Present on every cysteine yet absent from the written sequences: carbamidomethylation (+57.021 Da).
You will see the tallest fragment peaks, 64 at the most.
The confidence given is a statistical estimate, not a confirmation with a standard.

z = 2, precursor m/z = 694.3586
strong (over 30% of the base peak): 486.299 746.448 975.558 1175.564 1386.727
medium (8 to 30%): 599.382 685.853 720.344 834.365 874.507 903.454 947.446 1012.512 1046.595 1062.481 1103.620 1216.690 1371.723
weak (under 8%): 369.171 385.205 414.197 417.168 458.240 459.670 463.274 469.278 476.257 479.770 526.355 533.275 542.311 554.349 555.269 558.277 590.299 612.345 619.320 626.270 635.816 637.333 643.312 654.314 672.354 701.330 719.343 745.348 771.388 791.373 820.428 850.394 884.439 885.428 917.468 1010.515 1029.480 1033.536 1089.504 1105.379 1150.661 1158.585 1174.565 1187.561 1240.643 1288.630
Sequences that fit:
#1 VILDLDENFGRP [0.99]
Mods: none
Molecular formula: C62H98N16O20
Intensity explained: 25%
Bonds covered: 8 of 11
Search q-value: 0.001
From protein: Mitochondrial aspartate-glutamate transporter AGC1 (PDIGIT_LOCUS9158, A0A9W4UGH8)
Protein positions: 775-786
Protein's organism: Periconia digitata
Precursor neutral mass: 1386.703 Da
Peptide ends: one end was not made by the enzyme
Order not fixed by the main ion series: F9-P12
Peak labels: 476.257 -> y4, 526.355 -> a5, 554.349 -> b5, 590.299 -> y5, 635.816 -> y11-H2O++, 685.853 -> precursor-NH3++, 701.330 -> y6-H2O, 719.343 -> y6, 834.365 -> y7, 947.446 -> y8, 1062.481 -> y9, 1175.564 -> y10, 1288.630 -> y11

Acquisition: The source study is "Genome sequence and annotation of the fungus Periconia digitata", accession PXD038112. Species of origin: Periconia digitata. The peptides result from digestion with trypsin. Instrument used: timsTOF Pro.